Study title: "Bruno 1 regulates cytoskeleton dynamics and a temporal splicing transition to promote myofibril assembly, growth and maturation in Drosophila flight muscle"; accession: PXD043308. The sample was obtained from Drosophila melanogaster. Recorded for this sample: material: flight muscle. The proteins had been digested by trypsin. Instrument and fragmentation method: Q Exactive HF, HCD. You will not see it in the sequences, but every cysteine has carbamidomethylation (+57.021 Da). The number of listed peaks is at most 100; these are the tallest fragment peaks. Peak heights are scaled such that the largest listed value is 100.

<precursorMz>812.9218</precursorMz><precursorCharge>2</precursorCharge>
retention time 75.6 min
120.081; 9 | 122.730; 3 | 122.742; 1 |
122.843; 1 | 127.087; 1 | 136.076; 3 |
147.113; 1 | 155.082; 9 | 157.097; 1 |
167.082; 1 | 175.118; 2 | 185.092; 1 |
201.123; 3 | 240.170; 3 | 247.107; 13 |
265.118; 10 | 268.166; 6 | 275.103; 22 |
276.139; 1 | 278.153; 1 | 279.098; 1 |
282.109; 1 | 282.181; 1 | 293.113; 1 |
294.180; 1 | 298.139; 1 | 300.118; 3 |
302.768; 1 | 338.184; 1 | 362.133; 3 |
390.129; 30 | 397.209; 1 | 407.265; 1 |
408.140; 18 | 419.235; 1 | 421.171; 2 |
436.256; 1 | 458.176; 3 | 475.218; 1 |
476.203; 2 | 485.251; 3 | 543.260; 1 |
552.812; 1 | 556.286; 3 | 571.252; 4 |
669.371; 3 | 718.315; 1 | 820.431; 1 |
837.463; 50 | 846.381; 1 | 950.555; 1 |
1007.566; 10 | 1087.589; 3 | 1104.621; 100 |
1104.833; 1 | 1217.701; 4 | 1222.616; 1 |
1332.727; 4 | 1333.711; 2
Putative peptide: EYDLPGLPALAFYR
Assignment confidence: 0.99
Modified residues: none; Calculated mass: 1623.8297 Da; Share of listed intensity explained: 83%; Backbone bonds with an ion: 11 of 13; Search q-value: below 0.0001; Protein match: Hulk, isoform F (hlk, E1JGY6); Residues: 870-883; Order not shown by the fragments: E1-Y2, P8-A9
Peak labels: y10 (1104.621), y7 (837.463), b3-18 (390.129), b2-18 (275.103), b3 (408.140), y9 (1007.566), a2 (265.118), PG internal (155.082), imm. F (120.081), LPG internal (268.166), y11 (1217.701), y12 (1332.727), imm. Y (136.076), y5 (669.371), y4 (556.286), y3 (485.251), y10-17 (1087.589), y1 (175.118), y7-17 (820.431), y7^2 (419.235), b2 (293.113), PGLPA internal (436.256), LPA internal (282.181), y8 (950.555), YD internal (279.098), y2 (338.184), PG-28 internal (127.087), y10^2 (552.812)